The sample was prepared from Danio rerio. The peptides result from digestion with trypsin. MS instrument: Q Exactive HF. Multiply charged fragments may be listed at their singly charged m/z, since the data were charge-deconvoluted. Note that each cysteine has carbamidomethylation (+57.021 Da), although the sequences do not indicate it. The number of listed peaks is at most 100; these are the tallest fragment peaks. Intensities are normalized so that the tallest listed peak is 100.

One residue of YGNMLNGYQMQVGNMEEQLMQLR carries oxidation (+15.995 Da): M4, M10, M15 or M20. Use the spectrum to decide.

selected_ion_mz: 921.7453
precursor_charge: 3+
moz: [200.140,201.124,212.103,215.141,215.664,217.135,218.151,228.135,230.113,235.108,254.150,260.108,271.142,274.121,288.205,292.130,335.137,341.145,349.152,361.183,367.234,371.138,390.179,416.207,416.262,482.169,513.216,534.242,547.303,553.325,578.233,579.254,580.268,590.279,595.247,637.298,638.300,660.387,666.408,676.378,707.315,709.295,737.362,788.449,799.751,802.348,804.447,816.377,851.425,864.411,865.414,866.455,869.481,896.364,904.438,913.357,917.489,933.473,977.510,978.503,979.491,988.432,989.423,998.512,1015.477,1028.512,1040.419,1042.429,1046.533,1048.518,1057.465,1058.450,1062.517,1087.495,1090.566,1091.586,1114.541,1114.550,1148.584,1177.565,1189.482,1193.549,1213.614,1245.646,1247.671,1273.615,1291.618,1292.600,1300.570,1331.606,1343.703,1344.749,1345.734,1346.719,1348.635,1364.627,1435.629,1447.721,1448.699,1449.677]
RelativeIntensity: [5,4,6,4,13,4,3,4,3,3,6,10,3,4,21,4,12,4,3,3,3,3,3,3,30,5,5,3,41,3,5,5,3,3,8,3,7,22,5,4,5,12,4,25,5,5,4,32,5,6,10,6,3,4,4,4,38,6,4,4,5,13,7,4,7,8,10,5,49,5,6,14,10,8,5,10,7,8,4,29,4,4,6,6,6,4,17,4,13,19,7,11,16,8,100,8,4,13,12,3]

The modified site is M4, giving YGNM(+15.99)LNGYQMQVGNMEEQLMQLR. Compatible with b4+ at 482.169, b5+ at 595.247 and b6+ at 709.295: M4. Not compatible: M10. Modification at M4 explains y9+ at 1177.565, y10+ at 1291.618 and y11+ at 1348.635; modification at M15 does not. Supporting ion data: y4+ at 547.303, y8+ at 1046.533 and y11+ at 1348.635. Fit: M4, not M20.

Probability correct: 90%
What each peak is: 288.205 y2+; 416.262 y3+; 547.303 y4+; 660.387 y5+; 788.449 y6+; 917.489 y7+; 1046.533 y8+; 1177.565 y9+; 1291.618 y10+; 1348.635 y11+; 1447.721 y12+; 1300.570 y22++; 335.137 b3+; 482.169 b4+; 595.247 b5+; 709.295 b6+; 1028.512 y8-H2O+; 1273.615 y10-H2O+; 637.298 y10-H2O++; 1331.606 y11-NH3+; 578.233 b5-NH3+; 1040.419 b9-NH3+; 200.140 int(LN-CO); 228.135 int(LN); 260.108 int(QM); 271.142 int(VGN); 292.130 int(YQ); 349.152 int(GYQ)